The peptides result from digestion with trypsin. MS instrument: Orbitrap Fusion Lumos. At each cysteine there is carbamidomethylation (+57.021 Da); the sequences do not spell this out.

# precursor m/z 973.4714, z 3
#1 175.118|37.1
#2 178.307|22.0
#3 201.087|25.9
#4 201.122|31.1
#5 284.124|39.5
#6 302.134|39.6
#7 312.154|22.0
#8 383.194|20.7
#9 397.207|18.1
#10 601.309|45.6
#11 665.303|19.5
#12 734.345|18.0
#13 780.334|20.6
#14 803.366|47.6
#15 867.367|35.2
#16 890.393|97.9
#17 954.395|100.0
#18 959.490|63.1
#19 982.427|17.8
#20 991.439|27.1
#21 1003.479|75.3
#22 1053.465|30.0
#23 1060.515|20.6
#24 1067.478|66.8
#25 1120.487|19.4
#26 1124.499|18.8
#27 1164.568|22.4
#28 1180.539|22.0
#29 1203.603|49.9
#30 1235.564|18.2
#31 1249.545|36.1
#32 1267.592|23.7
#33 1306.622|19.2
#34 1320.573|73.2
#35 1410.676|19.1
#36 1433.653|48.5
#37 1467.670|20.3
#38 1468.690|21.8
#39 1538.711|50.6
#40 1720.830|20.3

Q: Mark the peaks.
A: y1 +R at 175.118, y6 at 665.303, y7 +D at 780.334, y8 +S at 867.367, y9 +S at 954.395, y10 +I at 1067.478, y11 +I at 1180.539, y12 +S at 1267.592, b2 +AE at 201.087, b3 +T at 302.134, b11 at 1164.568, b13 +DM at 1410.676, b14 +G at 1467.670, b14++ at 734.345, b15 +A at 1538.711, y6-CH4SO at 601.309, y8-CH4SO at 803.366, y9-CH4SO at 890.393, y10-CH4SO at 1003.479, y12-CH4SO at 1203.603, b3-H2O at 284.124, b4-H2O at 397.207, b17-H2O at 1720.830, int. IS at 201.122

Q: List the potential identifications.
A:
* AETIAAEDILHDMGAISIISSDSQAM[Oxidation]GR, 0.99

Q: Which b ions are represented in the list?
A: b2, b3, b11, b13, b14 and b15.

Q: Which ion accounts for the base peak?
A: The m/z 954.395 peak is y9, meaning the last 9 residues (SSDSQAMGR), charge 1+.

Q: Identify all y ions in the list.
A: y1, y6, y7, y8, y9, y10, y11 and y12.

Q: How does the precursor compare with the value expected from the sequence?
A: The theoretical value, m/z 973.4672, yields a relative error of +4.3 ppm.